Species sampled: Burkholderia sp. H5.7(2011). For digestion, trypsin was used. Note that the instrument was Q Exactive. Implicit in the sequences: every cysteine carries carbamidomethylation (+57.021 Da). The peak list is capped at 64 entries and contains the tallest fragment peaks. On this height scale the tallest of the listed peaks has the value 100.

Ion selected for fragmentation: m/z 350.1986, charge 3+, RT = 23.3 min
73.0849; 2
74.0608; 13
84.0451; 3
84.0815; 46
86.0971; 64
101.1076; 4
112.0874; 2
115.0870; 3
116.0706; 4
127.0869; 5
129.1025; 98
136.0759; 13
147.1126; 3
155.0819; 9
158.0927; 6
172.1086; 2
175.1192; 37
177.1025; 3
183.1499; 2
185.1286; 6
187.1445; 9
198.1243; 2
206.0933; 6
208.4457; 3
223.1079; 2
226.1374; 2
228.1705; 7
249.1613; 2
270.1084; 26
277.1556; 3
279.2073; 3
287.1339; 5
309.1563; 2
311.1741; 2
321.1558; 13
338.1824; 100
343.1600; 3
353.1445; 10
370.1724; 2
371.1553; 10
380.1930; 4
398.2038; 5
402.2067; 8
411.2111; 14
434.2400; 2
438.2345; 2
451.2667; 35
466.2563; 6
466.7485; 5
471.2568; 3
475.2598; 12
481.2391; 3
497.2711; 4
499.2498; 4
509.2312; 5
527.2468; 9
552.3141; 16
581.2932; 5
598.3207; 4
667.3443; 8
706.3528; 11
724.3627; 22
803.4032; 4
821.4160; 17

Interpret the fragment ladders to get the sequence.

Precursor: m/z 350.1986; charge: 3+; neutral mass: 1047.574 Da.

We read the y series from the C-terminus, starting from water plus a proton (19.018):
y1 175.1192: +156.1014 = R
y2 338.1824: +163.0632 = Y
y3 451.2667: +113.0843 = L/I
y4 552.3141: +101.0474 = T
y5 667.3443: +115.0302 = D
y6 724.3627: +57.0184 = G
y7 821.4160: +97.0533 = P
Mass difference, last y ion to MH+: 227.17 = tentatively K + V, order unknown

With a proton (1.007) as the starting point, the b ladder from the N-terminus reads:
b2 228.1705: +227.1632 = tentatively K + V, order unknown
b? 497.2711: +269.1006 = residues left unassigned
b? 598.3207: +101.0496 = T
(MH+ - H2O) less the final b ion: 432.25 = residues left unassigned

Sequence with mass gaps: {227.1632}PGDTLYR. Any L could be I.

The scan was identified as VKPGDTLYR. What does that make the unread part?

VK accounts for the 227.1632 gap (calc. 227.163).
The peptide's calculated mass is 1047.571 Da.

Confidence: high
Assigned peaks: y1 (175.1192), y2 (338.1824), y3 (451.2667), y3^2 (226.1374), y4 (552.3141), y5 (667.3443), y6 (724.3627), y7 (821.4160), y7^2 (411.2111), y8^2 (475.2598), b2 (228.1705), b5 (497.2711), b6 (598.3207), y1-NH3 (158.0927), y2-NH3 (321.1558), y3-NH3 (434.2400), y6-H2O (706.3528), y7-H2O (803.4032), y7-H2O^2 (402.2067), y8-H2O^2 (466.2563), y8-NH3^2 (466.7485), b6-NH3 (581.2932), int. PG-CO (127.0869), int. PG (155.0819), int. LY-CO (249.1613), int. PGD (270.1084), int. LY (277.1556), int. PGDT (371.1553), int. KPGD (398.2038), immonium T (74.0608), immonium K-NH3 (84.0815), immonium L/I (86.0971), immonium K (101.1076), immonium R-NH3 (112.0874), immonium Y (136.0759)